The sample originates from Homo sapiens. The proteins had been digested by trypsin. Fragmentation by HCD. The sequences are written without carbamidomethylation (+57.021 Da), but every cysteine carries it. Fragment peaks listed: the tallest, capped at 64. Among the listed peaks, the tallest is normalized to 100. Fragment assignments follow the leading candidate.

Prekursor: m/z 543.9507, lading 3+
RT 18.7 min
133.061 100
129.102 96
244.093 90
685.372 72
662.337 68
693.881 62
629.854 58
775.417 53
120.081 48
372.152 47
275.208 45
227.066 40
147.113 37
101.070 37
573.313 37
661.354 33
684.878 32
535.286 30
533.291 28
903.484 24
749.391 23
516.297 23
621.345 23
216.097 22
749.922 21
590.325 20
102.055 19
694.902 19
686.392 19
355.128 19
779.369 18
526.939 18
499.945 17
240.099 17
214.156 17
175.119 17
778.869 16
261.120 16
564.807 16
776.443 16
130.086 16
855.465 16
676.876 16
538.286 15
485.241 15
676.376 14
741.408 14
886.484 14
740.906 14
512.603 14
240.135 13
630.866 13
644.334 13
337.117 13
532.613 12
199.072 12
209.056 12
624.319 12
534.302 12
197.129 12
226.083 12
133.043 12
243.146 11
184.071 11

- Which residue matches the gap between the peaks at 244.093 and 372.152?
  Taking the difference yields 128.059, in agreement with glutamine (Q), residue mass 128.059.

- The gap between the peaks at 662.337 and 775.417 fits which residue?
  Delta = 113.080; match: leucine or isoleucine (L/I) (residue mass 113.084).

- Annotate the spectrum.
  147.113,y1 +K
275.208,y2 +K
533.291,y4 +EE
662.337,y5 +E
775.417,y6 +L
903.484,y7 +Q
516.297,y8^2 +K
573.313,y9^2 +N
629.854,y10^2 +L
693.881,y11^2 +Q
244.093,b2 +DQ
372.152,b3 +Q
485.241,b4 +L
129.102,y1-H2O
130.086,y1-NH3
644.334,y5-H2O
564.807,y9-NH3^2
621.345,y10-NH3^2
684.878,y11-H2O^2
685.372,y11-NH3^2
749.391,y12-NH3^2
226.083,b2-H2O
227.066,b2-NH3
355.128,b3-NH3
216.097,a2
538.286,prec-NH3^3
243.146,internal-NK
101.070,imm(Q)
102.055,imm(E)

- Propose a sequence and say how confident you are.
  DQQLNKQLEEEKK
Estimated confidence: 99%

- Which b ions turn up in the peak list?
  b2, b3 and b4.

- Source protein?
  Involucrin (IVL, P07476), residues 116 to 128.

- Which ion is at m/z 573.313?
  m/z 573.313 is assigned as y9^2, that is, the last 9 residues (NKQLEEEKK), charge 2+.